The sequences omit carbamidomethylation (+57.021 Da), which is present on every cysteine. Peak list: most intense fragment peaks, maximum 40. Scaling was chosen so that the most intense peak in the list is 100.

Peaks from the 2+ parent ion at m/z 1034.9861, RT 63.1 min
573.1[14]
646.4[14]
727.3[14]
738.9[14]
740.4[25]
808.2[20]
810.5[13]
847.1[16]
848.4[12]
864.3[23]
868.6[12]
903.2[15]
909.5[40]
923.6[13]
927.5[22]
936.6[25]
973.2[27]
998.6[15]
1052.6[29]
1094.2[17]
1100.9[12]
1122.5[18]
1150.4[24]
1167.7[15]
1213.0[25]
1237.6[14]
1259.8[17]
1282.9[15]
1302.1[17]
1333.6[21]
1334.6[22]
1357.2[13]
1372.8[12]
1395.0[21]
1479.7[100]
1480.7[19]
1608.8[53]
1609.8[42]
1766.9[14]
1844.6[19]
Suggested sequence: PTYVEPTNDEICEAFRK (90%)
Modifications: only the fixed ones; Mass error: +0.2 ppm; Matched intensity: 39%; Precursor neutral mass: 2067.958 Da; Peptide ends: one end was not made by the enzyme; Stretches of unproven order: P1-V4, P6-N8, C12-F15, R16-K17
Peak annotations: y12 = 1479.7, y13 = 1608.8, y13+i = 1609.8, y8 = 1052.6, y12(2+) = 740.4, y12+i = 1480.7, b11 = 1259.8, y9 = 1167.7, b15 = 1766.9, y7 = 923.6, y6 = 810.5

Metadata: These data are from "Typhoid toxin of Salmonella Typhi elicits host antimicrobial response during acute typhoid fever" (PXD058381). The origin of the sample is Homo sapiens. Conditions of this sample: material: blood plasma, immunodepleted of 14 abundant proteins. The proteins underwent trypsin digestion. Mass spectrometer: LTQ Orbitrap Elite. Fragmentation method: CID. Low-resolution MS/MS; allow 0.5 m/z on fragment masses.